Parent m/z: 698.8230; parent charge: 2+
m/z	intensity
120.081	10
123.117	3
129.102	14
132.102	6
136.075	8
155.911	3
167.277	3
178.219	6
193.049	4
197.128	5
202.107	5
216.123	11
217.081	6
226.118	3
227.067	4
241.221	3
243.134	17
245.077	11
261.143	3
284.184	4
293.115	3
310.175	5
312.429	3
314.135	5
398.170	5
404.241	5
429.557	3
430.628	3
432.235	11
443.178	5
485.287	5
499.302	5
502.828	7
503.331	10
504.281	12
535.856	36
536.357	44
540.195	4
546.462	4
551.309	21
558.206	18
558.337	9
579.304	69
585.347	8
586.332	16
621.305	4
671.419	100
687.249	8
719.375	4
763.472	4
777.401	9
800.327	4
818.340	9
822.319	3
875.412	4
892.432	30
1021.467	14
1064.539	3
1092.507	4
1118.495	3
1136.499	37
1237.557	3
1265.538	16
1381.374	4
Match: RQFFPTDEDEI, probability 99%
Molecular formula: C62H89N15O22 | Precursor error: +0.6 ppm | Matched intensity: 43% | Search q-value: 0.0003 | Source protein: Prolyl 4-hydroxylase subunit alpha-2 (P4HA2, O15460) | Position in protein: 120-130 | Stretches of unproven order: R1-F3, P5-T6
Annotation:
132.102,y1
261.143,y2
818.340,y7
432.235,b3
579.304,b4
777.401,b6
892.432,b7
1021.467,b8
1136.499,b9
1265.538,b10
243.134,y2-H2O
800.327,y7-H2O
875.412,b7-NH3
1118.495,b9-H2O
404.241,a3
551.309,a4
314.135,internal PTD
443.178,internal PTDE
558.206,internal PTDED
687.249,internal PTDEDE
120.081,F immonium

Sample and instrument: Sample from Homo sapiens. The sample: extract: HLA-I bound peptides (immunoprecipitation). Prep note: protease digestion skipped. Fragmentation was carried out by HCD, with Orbitrap Fusion Lumos as the instrument.